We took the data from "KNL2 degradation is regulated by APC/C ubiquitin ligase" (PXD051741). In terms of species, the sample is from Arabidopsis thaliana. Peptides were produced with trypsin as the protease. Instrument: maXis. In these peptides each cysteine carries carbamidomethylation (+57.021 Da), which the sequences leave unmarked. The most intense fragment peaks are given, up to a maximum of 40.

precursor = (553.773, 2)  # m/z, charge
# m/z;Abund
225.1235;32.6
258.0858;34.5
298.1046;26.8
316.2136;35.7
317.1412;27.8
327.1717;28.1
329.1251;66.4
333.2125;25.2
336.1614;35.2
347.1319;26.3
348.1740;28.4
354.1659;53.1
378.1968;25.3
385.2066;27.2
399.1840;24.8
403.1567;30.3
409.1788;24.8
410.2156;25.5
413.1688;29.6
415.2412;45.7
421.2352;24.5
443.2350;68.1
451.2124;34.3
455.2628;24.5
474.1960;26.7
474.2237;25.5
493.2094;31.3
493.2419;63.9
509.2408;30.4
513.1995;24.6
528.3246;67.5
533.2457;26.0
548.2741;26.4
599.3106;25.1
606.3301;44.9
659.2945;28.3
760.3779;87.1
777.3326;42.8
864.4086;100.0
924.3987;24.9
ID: EIEELCSVK
Confidence: secure, 99%
Mods: only the fixed ones
Monoisotopic mass: 1105.5325 Da
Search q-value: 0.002
Order not fixed by the main ion series: E1-I2, S7-K9
Peak labels: 333.2125 [y3]; 493.2419 [y4]; 606.3301 [y5]; 864.4086 [y7]; 225.1235 [b2-H2O]; 354.1659 [b3-H2O]